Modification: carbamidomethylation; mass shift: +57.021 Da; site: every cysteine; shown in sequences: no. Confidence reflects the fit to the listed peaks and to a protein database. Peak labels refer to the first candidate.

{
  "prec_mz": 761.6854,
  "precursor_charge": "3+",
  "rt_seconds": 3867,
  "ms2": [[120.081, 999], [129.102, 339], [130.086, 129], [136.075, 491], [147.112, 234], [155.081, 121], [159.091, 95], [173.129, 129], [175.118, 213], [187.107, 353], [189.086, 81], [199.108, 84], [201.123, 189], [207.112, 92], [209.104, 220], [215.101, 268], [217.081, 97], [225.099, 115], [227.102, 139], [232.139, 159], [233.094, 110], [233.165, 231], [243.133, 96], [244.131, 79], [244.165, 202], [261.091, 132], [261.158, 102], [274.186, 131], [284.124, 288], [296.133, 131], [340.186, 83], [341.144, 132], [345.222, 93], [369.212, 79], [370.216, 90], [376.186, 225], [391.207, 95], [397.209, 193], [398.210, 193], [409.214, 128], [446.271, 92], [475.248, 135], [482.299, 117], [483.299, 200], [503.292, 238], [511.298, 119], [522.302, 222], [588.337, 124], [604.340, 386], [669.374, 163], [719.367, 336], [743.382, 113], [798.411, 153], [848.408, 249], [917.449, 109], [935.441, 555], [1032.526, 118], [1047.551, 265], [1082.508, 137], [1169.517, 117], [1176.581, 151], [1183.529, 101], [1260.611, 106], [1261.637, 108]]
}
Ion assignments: 175.118: y1; 232.139: y2; 345.222: y3; 446.271: y4; 503.292: y5; 604.340: y6; 719.367: y7; 848.408: y8; 935.441: y9; 1082.508: y10; 209.104: b2; 296.133: b3; 409.214: b4; 522.302: b5; 669.374: b6; 798.411: b7; 391.207: b4-H2O; 1183.529: b11-H2O; 173.129: internal SL-CO; 189.086: internal SE-CO; 201.123: internal SL; 217.081: internal SE; 225.099: internal HS; 233.165: internal LF-CO; 261.158: internal LF; 120.081: F immonium
Proposed sequence: AHSLLFENSDSFSEDTGTLGR
Est. probability: 0.99
Other candidates: none close
PTMs: none
Molecular formula: C97H147N27O37
Calculated mass: 2282.0451 Da
Bond coverage: 16 of 20
From protein: Phosphatase and actin regulator 4 (Phactr4, Q501J7)
Location: 434-454
Taxon: Mus musculus
Neutral mass: 2282.034 Da
Order not fixed by the main ion series: A1-H2, N8-S11

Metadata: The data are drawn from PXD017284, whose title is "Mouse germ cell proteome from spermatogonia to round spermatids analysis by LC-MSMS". Sample origin: Mus musculus. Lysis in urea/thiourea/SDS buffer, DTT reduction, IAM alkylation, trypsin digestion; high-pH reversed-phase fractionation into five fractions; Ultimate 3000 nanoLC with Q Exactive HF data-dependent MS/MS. Sample details: material: male germ cells; fraction: fraction 1. Protease: trypsin. Precursors were fragmented using HCD; instrument: Q Exactive HF.